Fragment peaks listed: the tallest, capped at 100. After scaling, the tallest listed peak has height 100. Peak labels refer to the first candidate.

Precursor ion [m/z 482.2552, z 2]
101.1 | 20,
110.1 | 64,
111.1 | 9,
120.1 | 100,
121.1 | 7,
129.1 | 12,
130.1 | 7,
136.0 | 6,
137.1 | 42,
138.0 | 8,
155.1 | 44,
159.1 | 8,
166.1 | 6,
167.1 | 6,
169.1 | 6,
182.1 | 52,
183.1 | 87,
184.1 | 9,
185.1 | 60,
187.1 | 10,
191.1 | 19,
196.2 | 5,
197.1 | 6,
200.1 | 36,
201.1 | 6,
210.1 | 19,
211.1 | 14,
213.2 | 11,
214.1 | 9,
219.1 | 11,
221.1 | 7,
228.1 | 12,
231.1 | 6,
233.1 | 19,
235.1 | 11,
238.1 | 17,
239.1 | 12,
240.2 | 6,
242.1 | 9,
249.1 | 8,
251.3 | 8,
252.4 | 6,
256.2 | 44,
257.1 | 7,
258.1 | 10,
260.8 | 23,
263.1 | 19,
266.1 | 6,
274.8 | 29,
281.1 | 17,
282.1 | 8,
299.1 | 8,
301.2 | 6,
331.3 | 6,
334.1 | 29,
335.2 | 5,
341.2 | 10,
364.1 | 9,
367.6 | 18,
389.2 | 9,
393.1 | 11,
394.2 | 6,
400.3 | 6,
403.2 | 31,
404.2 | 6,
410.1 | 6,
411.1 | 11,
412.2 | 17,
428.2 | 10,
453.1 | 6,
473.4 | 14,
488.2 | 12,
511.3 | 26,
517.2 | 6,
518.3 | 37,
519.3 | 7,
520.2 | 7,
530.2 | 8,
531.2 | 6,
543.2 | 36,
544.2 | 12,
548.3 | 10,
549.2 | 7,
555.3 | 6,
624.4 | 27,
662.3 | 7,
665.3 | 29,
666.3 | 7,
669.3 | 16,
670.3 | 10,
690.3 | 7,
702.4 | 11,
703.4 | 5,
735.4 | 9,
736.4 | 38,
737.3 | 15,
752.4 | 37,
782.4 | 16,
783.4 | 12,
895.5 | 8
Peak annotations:
- 155.1: y1 +K[+8.0142]
- 256.2: y2 +T
- 403.2: y3 +F
- 518.3: y4 +D
- 665.3: y5 +F
- 736.4: y6 +A
- 228.1: b2 +QV
- 299.1: b3 +A
- 137.1: y1-H2O
- 238.1: y2-H2O
- 210.1: b2-H2O
- 281.1: b3-H2O
- 428.2: b4-H2O
- 543.2: b5-H2O
- 690.3: b6-H2O
- 101.1: a1
- 200.1: a2
- 473.4: p-H2O++
- 120.1: immonium F
- 404.2: y3 M+1
- 519.3: y4 M+1
- 666.3: y5 M+1
- 737.3: y6 M+1
Rank 1: QVAFDFTK[+8.0142]
How sure: 0.99
Alternatives: none in contention
Chemical formula: C39[13C]6H66N8[15N]2O13; Monoisotopic mass: 962.4953 Da; Precursor mass error: +0.6 ppm; Explained intensity: 36%; Bond coverage: 6 of 7; Protein: Phosphatidylinositol-binding clathrin assembly protein (PICALM, Q13492); Position in protein: 140-147; Order not shown by the fragments: Q1-V2

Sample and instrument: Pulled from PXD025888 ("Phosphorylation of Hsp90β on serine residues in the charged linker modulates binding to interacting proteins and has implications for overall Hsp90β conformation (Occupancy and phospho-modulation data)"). The sample derives from Homo sapiens. Instrument: Orbitrap Fusion. Fragments were measured at unit resolution, so match them within 0.5 m/z.